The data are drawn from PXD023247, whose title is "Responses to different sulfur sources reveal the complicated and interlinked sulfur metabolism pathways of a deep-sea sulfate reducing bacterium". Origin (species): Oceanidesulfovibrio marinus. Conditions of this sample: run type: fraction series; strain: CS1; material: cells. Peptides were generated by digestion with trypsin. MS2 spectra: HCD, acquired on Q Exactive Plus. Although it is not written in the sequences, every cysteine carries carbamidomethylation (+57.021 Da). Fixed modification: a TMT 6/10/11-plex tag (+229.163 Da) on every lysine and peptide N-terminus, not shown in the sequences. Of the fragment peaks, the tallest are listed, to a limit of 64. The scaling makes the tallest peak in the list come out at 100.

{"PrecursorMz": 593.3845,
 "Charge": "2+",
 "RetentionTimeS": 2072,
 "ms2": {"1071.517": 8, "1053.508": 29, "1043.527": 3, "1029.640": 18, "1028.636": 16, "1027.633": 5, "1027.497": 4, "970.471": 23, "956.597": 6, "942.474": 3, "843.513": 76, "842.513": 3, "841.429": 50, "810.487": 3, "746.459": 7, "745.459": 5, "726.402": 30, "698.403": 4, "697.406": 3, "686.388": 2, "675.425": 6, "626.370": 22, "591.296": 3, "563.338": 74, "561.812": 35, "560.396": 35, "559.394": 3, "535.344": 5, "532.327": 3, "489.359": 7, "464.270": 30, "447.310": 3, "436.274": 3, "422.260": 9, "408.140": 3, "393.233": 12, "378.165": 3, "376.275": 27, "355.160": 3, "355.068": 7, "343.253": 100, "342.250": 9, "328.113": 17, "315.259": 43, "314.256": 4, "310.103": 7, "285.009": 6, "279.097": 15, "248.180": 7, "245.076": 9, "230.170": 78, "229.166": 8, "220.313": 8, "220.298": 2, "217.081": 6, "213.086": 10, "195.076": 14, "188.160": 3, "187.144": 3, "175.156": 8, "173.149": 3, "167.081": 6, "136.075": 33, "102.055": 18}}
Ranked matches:
1. LPADALK [firm]
Mods: only the fixed ones
Calculated mass: 1184.7535 Da
Mass error: +0.8 ppm
Matched intensity: 42%
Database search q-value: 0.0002
Source protein: Aliphatic sulfonate ABC transporter (DQK91_10350, A0A6P1ZJ64)
Position in protein: 273-279
Neutral mass: 1184.754 Da
Residues the ladder does not order: none
Fragment annotation:
376.275	y1
489.359	y2
560.396	y3
675.425	y4
746.459	y5
843.513	y6
422.260	y6++
343.253	b1
626.370	b4
697.406	b5
810.487	b6
315.259	a1
355.160	int(PADA)
230.170	intact tag